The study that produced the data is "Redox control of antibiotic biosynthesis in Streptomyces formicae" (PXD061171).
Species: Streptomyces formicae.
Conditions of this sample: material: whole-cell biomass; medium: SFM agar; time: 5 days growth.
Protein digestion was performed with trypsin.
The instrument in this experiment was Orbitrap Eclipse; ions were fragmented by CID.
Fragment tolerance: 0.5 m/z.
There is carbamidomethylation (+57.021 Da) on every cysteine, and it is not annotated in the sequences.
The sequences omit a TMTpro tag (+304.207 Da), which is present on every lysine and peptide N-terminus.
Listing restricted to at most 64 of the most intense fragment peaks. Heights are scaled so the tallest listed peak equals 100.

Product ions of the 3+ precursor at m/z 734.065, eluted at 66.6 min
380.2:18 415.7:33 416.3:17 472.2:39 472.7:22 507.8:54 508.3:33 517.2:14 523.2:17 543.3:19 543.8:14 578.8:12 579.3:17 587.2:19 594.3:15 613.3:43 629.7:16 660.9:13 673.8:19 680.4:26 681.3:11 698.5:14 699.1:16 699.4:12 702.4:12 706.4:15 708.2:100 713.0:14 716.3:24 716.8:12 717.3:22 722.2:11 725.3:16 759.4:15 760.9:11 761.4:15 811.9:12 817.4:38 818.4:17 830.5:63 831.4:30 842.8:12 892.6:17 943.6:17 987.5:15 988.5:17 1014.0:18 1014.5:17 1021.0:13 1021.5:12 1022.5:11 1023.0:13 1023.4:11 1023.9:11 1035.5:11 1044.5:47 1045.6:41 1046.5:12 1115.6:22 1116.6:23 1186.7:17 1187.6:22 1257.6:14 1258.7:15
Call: PDGGAGAIAAAGGLHTYQLR (0.99)
Molecular formula: C90[13C]7H155N27[15N]2O29 | Bond coverage: 13 of 19 | Protein match: Cytochrome P450 (KY5_3474, A0A291QA39) | Location: 10-29 | Measured neutral mass: 2199.173 Da
Interpreted peaks:
830.5  b7+
1044.5  y9+
613.3  b4-H2O+
817.4  y6+
415.7  b7++
831.4  b7+ iso1
680.4  y5+
1115.6  y10+
543.3  b10++ or y17+++
1014.0  b19++
1186.7  y11+
818.4  y6+ iso1
1014.5  b9+
943.6  b8+
416.3  y3+
759.4  b6+
987.5  y8+
1257.6  y12+
517.2  b2+
702.4  b5+
578.8  b11++
760.9  b15++
681.3  y5+ iso1